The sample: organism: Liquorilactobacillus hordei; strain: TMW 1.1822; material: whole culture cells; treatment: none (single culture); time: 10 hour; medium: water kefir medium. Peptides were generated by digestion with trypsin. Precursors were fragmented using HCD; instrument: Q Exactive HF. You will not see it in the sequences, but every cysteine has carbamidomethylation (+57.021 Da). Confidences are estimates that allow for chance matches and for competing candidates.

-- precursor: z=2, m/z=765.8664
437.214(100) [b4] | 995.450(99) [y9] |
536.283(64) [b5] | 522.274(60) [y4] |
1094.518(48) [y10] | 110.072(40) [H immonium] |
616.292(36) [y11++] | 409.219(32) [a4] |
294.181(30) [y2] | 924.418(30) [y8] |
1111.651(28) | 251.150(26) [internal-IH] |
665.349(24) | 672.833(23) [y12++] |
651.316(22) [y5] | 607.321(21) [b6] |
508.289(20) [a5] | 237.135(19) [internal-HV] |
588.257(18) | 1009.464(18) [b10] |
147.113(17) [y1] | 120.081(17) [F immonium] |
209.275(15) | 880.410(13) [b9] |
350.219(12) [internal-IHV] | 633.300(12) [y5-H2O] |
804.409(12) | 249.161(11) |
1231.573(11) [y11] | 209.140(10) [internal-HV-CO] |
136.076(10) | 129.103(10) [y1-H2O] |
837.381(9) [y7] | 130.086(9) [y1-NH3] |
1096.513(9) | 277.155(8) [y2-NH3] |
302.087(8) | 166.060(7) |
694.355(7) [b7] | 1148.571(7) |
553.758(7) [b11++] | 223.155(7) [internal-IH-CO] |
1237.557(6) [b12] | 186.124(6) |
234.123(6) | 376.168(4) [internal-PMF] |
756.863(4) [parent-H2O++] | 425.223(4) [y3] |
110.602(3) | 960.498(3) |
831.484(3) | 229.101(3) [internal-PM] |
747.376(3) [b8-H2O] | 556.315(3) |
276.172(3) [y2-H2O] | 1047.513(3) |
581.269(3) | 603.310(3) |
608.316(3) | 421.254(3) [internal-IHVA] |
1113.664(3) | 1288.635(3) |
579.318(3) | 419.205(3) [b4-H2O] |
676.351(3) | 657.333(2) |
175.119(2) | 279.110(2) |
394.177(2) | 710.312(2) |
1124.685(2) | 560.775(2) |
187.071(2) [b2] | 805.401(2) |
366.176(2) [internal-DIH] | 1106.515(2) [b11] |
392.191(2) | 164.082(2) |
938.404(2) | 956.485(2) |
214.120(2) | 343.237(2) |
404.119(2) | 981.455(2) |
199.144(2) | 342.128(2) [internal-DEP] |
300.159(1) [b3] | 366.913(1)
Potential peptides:
#1 ADIHVASADEPMFK (0.99)
Modified residues: none
Formula: C67H103N17O22S
Precursor error: -0.1 ppm
Matched intensity: 79%
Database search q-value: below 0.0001
From protein: GMP synthase [glutamine-hydrolyzing] (guaA, A0A3S6QRI0)
Measured neutral mass: 1529.718 Da